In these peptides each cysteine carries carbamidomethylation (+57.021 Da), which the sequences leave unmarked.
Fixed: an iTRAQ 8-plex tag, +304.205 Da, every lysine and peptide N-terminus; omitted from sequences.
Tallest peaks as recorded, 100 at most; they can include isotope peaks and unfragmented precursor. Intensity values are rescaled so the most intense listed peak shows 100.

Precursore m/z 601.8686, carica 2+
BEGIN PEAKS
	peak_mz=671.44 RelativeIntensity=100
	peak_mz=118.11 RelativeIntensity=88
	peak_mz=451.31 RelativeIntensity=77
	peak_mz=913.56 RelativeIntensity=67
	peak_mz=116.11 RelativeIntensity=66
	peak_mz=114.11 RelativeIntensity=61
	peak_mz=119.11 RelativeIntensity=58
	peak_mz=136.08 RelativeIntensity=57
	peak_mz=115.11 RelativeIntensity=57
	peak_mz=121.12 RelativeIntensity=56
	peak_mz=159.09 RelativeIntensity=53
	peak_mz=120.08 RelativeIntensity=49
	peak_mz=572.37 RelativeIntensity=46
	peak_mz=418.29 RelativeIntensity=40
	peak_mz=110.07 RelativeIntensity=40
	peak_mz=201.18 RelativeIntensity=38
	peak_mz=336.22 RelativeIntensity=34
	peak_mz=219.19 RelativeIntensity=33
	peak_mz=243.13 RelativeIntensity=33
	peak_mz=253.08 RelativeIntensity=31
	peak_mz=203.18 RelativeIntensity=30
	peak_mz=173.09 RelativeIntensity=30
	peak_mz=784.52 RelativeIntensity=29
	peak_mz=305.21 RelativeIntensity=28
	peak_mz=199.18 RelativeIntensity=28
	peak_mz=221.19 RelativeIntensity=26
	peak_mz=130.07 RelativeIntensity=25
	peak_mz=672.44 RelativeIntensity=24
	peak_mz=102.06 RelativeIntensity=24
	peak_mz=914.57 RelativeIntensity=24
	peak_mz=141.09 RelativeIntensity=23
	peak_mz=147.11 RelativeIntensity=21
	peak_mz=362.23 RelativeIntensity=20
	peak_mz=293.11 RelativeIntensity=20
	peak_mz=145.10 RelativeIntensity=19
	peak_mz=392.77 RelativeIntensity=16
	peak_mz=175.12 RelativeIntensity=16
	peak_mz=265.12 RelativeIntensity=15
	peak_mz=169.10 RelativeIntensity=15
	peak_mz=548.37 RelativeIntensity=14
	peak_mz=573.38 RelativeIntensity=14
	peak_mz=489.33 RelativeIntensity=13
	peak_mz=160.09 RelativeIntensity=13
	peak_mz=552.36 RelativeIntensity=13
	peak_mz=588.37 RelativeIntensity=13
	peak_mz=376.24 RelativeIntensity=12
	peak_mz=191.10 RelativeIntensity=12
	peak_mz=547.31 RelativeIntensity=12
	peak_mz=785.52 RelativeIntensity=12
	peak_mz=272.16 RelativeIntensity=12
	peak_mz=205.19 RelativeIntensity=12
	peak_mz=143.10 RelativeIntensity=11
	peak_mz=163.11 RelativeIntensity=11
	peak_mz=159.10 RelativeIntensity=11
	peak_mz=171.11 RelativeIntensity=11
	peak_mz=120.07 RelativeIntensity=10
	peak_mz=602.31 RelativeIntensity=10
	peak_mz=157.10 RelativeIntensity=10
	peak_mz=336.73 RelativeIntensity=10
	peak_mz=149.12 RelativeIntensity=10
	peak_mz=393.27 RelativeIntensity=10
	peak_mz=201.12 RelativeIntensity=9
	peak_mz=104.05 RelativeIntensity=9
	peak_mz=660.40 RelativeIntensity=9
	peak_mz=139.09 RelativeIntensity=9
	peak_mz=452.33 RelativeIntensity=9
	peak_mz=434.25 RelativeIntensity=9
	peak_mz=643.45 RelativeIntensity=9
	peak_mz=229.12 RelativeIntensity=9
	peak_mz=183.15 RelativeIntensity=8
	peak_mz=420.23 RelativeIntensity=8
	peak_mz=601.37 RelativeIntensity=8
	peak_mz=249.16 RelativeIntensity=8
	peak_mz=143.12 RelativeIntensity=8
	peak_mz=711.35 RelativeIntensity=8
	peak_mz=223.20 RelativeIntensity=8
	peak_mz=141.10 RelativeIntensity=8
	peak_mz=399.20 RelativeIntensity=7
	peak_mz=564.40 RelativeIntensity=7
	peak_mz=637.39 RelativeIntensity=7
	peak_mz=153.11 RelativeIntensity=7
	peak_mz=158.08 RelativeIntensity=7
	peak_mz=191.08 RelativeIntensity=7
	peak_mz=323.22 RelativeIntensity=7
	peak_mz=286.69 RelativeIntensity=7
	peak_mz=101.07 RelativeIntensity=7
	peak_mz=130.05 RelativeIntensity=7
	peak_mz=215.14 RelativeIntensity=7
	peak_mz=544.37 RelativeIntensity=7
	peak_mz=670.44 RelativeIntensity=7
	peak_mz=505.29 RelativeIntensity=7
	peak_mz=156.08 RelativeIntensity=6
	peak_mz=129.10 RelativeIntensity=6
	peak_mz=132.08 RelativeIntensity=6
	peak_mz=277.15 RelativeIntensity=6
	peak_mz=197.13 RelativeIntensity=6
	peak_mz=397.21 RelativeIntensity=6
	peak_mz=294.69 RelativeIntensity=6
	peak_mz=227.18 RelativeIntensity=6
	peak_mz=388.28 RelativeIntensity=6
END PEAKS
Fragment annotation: 191.10: y2 +AT; 362.23: b1 +G; 572.37: b3 +PL; 671.44: b4 +V; 784.52: b5 +L; 913.56: b6 +E; 102.06: y1-H2O; 173.09: y2-H2O; 272.16: y3-H2O; 544.37: a3; 114.11: reporter; 115.11: reporter; 116.11: reporter; 118.11: reporter; 119.11: reporter; 121.12: reporter; 573.38: b3 M+1; 672.44: b4 M+1; 785.52: b5 M+1; 914.57: b6 M+1
Sequences that fit:
* GPLVLEVAT - 0.99
Modified residues: only the fixed ones
Formula: C48[13C]7H95N12[15N]O16
Calculated monoisotopic mass: 1201.7225 Da
Error: +0.1 ppm
Matched intensity: 39%
Bonds covered: 6 of 8
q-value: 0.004
Protein: Pyruvate dehydrogenase E1 component subunit alpha (C7M84_005496, A0A3R7SUP0)
Organism: Penaeus vannamei

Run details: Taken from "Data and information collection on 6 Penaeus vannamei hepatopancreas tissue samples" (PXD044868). Biological source: Penaeus vannamei. Sample conditions: material: hepatopancreas; treatment: white spot syndrome virus infection; time: 12 h post infection. The digestion used trypsin. Run on Q Exactive HF.